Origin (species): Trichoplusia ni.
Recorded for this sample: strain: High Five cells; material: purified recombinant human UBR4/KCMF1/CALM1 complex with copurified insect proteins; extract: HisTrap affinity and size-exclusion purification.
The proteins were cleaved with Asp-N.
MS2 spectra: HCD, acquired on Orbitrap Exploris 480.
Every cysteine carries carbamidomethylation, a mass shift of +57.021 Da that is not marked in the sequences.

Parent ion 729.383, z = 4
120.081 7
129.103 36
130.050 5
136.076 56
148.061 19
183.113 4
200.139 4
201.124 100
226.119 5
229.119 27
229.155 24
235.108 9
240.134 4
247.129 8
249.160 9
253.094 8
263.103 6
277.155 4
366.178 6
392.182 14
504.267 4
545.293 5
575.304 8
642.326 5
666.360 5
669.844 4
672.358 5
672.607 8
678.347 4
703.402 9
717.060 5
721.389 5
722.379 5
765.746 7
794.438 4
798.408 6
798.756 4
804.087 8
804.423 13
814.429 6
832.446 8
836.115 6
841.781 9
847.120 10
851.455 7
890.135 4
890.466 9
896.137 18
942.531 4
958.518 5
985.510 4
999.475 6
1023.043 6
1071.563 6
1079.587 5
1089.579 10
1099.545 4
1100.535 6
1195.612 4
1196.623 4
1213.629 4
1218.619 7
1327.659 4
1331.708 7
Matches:
- DLYIDHLETLNKQLEGSLEKAKEVE - 99%
Modified residues: none
Chemical formula: C128H208N32O45
Theoretical neutral mass: 2913.4971 Da
Backbone bonds with an ion: 20 of 24
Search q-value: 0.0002
Source protein: Pre-mRNA-splicing regulator female-lethal(2)D (LOC113505526, A0A7E5WU53)
Protein positions: 50-74
Organism: Trichoplusia ni
Observed mass: 2913.503 Da
Fragment matches:
y1-18: 130.050
immonium Y: 136.076
y1: 148.061
internal-KA: 200.139
a2: 201.124
b2: 229.119
y2: 247.129
internal-LY-28: 249.160
internal-DH: 253.094
internal-LY: 277.155
internal-IDH: 366.178
b3: 392.182
y4: 504.267
y10(2+): 545.293
y5: 575.304
y12(2+): 666.360
y23(4+): 672.358
y23(4+) M+1: 672.607
y6: 703.402
y13-18(2+): 721.389
y20(3+): 765.746
y14(2+): 794.438
y21(3+): 804.087
b21(3+): 804.423
y7-18: 814.429
y7: 832.446
y22(3+): 841.781
b22(3+): 847.120
y15(2+): 851.455
b23(3+): 890.135
b23(3+) M+1: 890.466
y23(3+): 896.137
y17(2+): 958.518
b8: 999.475
y18(2+): 1023.043
y10-18: 1071.563
y19(2+): 1079.587
y10: 1089.579
b9: 1100.535
b10-18: 1195.612
y21-18(2+): 1196.623
y11: 1218.619
b11: 1327.659
y12: 1331.708